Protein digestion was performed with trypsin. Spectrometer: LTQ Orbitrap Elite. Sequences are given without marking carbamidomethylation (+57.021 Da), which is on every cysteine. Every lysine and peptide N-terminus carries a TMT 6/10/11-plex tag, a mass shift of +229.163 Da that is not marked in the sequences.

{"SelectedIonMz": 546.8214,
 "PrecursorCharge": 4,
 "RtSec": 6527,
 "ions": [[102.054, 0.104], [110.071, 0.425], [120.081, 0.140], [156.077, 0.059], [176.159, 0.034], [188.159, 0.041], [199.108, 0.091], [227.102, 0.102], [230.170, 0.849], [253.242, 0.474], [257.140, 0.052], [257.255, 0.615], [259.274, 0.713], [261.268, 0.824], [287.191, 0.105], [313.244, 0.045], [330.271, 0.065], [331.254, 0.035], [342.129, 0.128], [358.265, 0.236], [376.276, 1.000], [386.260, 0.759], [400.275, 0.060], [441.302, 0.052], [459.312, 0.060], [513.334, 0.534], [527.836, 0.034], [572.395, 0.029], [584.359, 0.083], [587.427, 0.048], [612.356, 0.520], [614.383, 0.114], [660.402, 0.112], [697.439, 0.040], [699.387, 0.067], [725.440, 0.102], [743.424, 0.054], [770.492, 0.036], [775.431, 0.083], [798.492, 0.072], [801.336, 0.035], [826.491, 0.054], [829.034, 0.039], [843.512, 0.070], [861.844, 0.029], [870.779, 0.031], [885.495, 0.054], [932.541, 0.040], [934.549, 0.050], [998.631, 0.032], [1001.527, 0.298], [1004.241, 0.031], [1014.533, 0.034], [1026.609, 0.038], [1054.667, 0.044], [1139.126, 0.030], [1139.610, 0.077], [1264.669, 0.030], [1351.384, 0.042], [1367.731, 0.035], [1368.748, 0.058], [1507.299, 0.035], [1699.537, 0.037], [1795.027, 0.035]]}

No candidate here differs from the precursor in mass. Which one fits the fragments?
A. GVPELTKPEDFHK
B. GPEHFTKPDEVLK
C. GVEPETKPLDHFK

Best fit: A
Matched b and y ions: 10 for A, 2 for B and 6 for C.

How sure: confident
Fragment matches:
mz,ion
376.276,y1 +K
513.334,y2 +H
660.402,y3 +F
775.431,y4 +D
1001.527,y6 +PE
287.191,b1 +G
386.260,b2 +V
612.356,b4 +PE
725.440,b5 +L
826.491,b6 +T
358.265,a2
584.359,a4
798.492,a6
199.108,internal PE-CO
227.102,internal PE
342.129,internal PED
441.302,internal TK-H2O
459.312,internal TK
572.395,internal LTK
699.387,internal KPED
102.054,E immonium
110.071,H immonium
120.081,F immonium
230.170,intact tag
Likely co-fragmented peptide: KPGEAIIEAAETHK, charge 4, m/z 546.08; its peaks: y3 614.383, y4 743.424, y6 885.495, b6 1054.667